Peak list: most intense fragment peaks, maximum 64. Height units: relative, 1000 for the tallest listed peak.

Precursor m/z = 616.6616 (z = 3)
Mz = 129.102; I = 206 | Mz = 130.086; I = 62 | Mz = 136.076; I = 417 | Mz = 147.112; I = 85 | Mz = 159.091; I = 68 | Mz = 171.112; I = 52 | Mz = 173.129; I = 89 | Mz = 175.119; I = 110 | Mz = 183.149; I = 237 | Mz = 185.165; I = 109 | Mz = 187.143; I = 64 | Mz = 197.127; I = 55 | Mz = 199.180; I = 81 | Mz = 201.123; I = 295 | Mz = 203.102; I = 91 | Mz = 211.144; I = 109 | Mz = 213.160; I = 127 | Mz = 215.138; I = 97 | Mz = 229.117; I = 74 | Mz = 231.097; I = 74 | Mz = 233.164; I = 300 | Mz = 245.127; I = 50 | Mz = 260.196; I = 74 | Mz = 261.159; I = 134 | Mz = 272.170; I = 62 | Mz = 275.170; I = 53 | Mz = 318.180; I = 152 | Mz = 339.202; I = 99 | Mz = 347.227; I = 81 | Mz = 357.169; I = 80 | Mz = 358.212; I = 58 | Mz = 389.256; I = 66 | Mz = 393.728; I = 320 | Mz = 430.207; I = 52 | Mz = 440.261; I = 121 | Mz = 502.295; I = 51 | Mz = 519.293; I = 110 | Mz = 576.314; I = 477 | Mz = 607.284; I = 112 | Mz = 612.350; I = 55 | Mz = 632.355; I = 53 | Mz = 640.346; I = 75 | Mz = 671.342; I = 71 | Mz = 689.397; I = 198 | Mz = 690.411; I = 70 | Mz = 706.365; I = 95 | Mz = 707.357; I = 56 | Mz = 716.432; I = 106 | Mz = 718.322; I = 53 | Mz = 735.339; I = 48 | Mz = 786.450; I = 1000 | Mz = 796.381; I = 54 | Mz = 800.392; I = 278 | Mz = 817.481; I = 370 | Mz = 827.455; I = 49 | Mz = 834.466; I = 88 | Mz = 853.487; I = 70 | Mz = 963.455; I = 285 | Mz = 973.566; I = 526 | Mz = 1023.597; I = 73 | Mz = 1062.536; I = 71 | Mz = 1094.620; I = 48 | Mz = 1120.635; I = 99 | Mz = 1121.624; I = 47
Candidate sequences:
  DIQKWEYVPLGPFGAK (prob. 0.99)
Chemical formula: C89H130N20O23; Precursor error: +0.6 ppm; Cleavages seen: 9 of 15; Measured neutral mass: 1846.963 Da; Order taken from the database: D1-I2, Q3-E6, P12-F13, G14-A15
Fragment assignments:
- y1-18, 129.102
- y1-17, 130.086
- immonium Y, 136.076
- y1, 147.112
- immonium W, 159.091
- internal-LG, 171.112
- internal-PL-28, 183.149
- internal-VP, 197.127
- a2, 201.123
- internal-PL, 211.144
- b2, 229.117
- internal-PF, 245.127
- y3, 275.170
- y8(2+), 393.728
- y5, 519.293
- y6, 576.314
- internal-KWEY, 607.284
- y7, 689.397
- y8, 786.450
- b6, 800.392
- b7, 963.455
Apparently also in the isolation window: IFGVTTLDIVR, 2+, precursor 617.36. Ions: y1 175.119, b2 261.159, b3 318.180, y4 502.295, y6 716.432, y7 817.481, y9 973.566, y10 1120.635

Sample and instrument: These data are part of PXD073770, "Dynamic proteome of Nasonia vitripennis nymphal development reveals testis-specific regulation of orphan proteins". Material from Nasonia vitripennis was analysed. Digestion enzyme: trypsin. Which instrument? Q Exactive HF.